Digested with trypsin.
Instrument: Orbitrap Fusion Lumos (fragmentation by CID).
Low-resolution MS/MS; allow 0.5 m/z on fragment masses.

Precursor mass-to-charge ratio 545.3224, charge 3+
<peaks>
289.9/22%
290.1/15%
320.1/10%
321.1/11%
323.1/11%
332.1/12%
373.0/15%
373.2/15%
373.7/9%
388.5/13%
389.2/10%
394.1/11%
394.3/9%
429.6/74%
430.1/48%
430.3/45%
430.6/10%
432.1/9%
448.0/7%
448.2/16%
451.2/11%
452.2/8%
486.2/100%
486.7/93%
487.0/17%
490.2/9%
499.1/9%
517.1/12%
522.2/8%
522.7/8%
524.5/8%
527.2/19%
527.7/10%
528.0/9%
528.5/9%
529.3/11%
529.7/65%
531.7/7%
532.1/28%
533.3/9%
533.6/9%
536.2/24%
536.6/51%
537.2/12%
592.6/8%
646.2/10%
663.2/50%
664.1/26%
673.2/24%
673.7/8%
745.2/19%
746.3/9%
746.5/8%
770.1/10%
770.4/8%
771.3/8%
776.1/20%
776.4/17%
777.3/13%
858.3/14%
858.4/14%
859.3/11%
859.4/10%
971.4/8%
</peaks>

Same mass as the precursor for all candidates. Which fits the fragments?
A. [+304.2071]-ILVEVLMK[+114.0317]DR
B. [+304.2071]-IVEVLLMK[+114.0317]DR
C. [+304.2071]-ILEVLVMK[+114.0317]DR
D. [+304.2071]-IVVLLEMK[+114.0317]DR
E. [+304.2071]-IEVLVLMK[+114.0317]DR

Choose B, [+304.2071]-IVEVLLMK[+114.0317]DR. Counting the matched b and y ions gives 10 for A, 12 for B, 7 for C, 7 for D and 10 for E.

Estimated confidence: strong
Fragment ions: 289.9 y2+, 332.1 y4++, 388.5 y5++, 429.6 b5++, 486.2 b6++, 517.1 b2+, 532.1 y3+, 533.3 y3+ M+1, 646.2 b3+, 663.2 y4+, 664.1 y4+ M+1, 745.2 b4+, 746.3 b4+ M+1, 776.1 y5+, 858.3 b5+, 971.4 b6+